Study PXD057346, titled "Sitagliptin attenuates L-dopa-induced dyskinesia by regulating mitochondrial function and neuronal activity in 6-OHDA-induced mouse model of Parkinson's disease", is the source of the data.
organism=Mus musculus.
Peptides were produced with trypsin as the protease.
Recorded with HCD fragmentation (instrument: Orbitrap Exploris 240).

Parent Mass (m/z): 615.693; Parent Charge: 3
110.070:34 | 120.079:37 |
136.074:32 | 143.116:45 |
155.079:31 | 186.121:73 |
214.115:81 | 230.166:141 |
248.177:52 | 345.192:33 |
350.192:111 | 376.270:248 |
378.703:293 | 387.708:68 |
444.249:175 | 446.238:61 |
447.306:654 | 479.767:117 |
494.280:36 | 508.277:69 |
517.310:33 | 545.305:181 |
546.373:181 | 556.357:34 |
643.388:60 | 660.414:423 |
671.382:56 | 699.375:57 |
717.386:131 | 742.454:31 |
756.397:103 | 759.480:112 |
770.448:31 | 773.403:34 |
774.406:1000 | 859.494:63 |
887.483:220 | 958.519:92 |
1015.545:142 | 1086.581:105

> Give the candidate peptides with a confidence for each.
[+229.1629]-DTVATGLAGAVNVAK[+229.1629]
Assignment confidence: confident, 99%

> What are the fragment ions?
{"186.12": "internal VN-CO", "214.12": "internal VN", "230.17": "cleaved tag", "345.19": "b1", "376.27": "y1", "446.24": "b2", "447.31": "y2", "517.31": "a3", "545.31": "b3", "546.37": "y3", "643.39": "y4-NH3", "660.41": "y4", "699.38": "b5-H2O", "717.39": "b5", "742.45": "y5-NH3", "756.40": "b6-H2O", "759.48": "y5", "774.41": "b6", "859.49": "a7", "887.48": "b7", "958.52": "b8", "1015.55": "b9", "1086.58": "b10"}

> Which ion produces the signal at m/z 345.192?
The ion observed at m/z 345.192 is b1. It represents the first residue (D), charge 1+.

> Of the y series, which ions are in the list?
y1, y2, y3, y4 and y5.

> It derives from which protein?
Perilipin-4 (Plin4, O88492), residues 198 to 212.

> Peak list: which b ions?
b1, b2, b3, b5, b6, b7, b8, b9 and b10.